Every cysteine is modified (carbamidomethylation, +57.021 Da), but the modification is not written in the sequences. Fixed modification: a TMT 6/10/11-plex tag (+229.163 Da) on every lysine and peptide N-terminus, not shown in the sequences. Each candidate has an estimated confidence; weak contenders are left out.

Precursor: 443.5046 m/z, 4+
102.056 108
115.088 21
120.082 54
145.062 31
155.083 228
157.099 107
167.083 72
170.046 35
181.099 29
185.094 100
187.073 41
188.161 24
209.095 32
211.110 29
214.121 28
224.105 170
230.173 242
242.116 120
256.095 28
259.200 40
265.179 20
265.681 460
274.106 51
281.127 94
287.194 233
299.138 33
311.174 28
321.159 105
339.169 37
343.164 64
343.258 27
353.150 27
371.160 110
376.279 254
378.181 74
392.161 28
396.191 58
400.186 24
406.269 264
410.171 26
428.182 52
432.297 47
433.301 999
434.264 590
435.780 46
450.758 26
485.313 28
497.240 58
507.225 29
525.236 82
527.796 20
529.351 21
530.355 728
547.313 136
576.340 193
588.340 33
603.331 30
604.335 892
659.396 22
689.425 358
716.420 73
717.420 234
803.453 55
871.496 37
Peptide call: GFP(ox)GLPGPSGEPGK 0.90
PTMs: oxidation on P3; Monoisotopic mass: 1769.9718 Da; Precursor mass error: +9.9 ppm; Bonds covered: 12 of 13; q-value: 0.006; Neutral mass: 1769.989 Da
Fragment annotation: [(433.30, "y2"), (604.34, "b4"), (530.36, "y3"), (434.26, "b2"), (265.68, "y3^2+"), (689.43, "a5"), (406.27, "a2"), (376.28, "y1"), (230.17, "tag ion"), (717.42, "b5"), (287.19, "b1"), (155.08, "int(PG)"), (576.34, "a4"), (224.11, "int(GPS-H2O)"), (547.31, "b3"), (242.12, "int(GPS)"), (371.16, "int(PSGE)"), (102.06, "imm. E"), (157.10, "int(PS-CO)"), (185.09, "int(PS)"), (525.24, "int(PGPSGE)"), (716.42, "y5"), (167.08, "int(PS-H2O)"), (396.19, "int(PGPSG)"), (803.45, "y6"), (120.08, "imm. F"), (274.11, "int(SGE)"), (187.07, "int(GE)"), (259.20, "a1"), (339.17, "int(PGPS)"), (871.50, "b7"), (299.14, "int(GPSG)"), (145.06, "int(SG)"), (256.10, "int(SGE-H2O)"), (450.76, "y7^2+"), (659.40, "y4"), (527.80, "y9^2+")]

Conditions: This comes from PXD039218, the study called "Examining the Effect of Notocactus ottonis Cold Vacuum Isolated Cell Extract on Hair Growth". Sample details: organism: Mus musculus; material: skin; treatment: vehicle (propylene glycol, ethanol, water); time: 1 week; fraction: 4. The enzyme used for digestion was trypsin. Fragmentation by HCD; spectra measured on Q Exactive.